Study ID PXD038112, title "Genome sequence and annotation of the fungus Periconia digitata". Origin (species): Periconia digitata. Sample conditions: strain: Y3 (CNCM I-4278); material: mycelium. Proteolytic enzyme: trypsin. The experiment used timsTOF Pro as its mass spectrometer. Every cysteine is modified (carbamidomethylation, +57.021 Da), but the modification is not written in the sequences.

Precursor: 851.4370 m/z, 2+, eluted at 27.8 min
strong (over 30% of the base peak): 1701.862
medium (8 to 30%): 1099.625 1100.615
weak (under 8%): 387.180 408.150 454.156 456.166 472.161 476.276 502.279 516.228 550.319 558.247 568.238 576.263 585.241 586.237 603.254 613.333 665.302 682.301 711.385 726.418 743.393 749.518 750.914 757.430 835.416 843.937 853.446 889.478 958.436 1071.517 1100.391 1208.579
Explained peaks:
y4+: 476.28
y5+: 613.33
y6+: 726.42
y7+: 889.48
y13++: 743.39
b6+: 603.25
b5-H2O+: 472.16
b6-H2O+: 585.24
b7-H2O+: 682.30
b9-H2O+: 958.44
b10-H2O+: 1071.52
b11-H2O+: 1208.58
prec+: 1701.86
EGSI internal: 387.18
Matches: {"SEEGSIPLYIHTVTR": 0.90}
PTMs: none
Calculated mass: 1700.8733 Da
Mass error: -8.2 ppm
Backbone bonds with an ion: 6 of 14
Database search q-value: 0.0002
Source protein: AAA+ ATPase domain-containing protein (PDIGIT_LOCUS14891, A0A9W4XX01)
Location: 211-225
Organism: Periconia digitata
Measured neutral mass: 1700.859 Da
Stretches of unproven order: S1-E2, E3-I6, P7-L8, T12-R15